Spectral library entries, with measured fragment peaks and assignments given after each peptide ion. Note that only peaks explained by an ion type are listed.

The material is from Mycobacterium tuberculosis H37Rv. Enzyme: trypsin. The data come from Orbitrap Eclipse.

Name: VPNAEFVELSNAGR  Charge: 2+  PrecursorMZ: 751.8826
```
120.081 = 37 = immonium F
169.133 = 22 = a2
175.118 = 22 = y1
197.129 = 17 = b2
212.103 = 37 = internal PN
283.141 = 37 = internal PNA
412.184 = 32 = internal PNAE
504.254 = 32 = y5
511.252 = 17 = b5
559.254 = 24 = internal PNAEF
617.336 = 39 = y6
658.321 = 24 = b6
702.351 = 79 = y13++
746.380 = 80 = y7
845.449 = 79 = y8
992.516 = 100 = y9
1121.559 = 65 = y10
1192.594 = 62 = y11
1306.641 = 62 = y12
```
Probability correct: 99%